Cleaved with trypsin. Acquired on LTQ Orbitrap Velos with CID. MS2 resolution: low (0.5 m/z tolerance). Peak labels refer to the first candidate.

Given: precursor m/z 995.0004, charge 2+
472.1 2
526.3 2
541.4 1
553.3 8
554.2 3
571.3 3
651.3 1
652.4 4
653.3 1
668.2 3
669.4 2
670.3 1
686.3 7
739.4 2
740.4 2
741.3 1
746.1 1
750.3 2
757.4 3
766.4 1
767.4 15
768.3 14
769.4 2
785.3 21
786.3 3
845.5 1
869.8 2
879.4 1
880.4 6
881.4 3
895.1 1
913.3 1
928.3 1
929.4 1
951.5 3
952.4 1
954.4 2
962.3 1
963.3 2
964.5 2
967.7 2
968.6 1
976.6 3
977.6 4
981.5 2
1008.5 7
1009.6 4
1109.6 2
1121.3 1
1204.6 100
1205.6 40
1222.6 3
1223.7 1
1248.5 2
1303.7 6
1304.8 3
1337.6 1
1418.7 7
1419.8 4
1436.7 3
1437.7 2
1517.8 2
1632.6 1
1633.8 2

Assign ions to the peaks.
652.4: y5; 880.4: y7 +ID; 951.5: y8 +A; 1008.5: y9 +G; 1204.6: y11 +PV; 1303.7: y12 +V; 472.1: b4; 571.3: b5 +V; 686.3: b6 +D; 785.3: b7 +V; 981.5: b9 +PV; 1109.6: b11 +GA; 1222.6: b12 +I; 1337.6: b13 +D; 1436.7: b14 +V; 750.3: y6-NH3; 668.2: b6-H2O; 964.5: b9-NH3; 757.4: a7; 767.4: y6 or b7-H2O; 653.3: y5 isotope; 786.3: b7 isotope; 952.4: y8 isotope; 1009.6: y9 isotope; 1205.6: y11 isotope; 1223.7: b12 isotope; 1304.8: y12 isotope; 1437.7: b14 isotope

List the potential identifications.
- NLEDVDVPVGAIDVSQYR (confidence 0.99)

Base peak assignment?
m/z 1204.6 represents y11, namely the last 11 residues (PVGAIDVSQYR), charge 1+.

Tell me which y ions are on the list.
y5, y7, y8, y9, y11 and y12.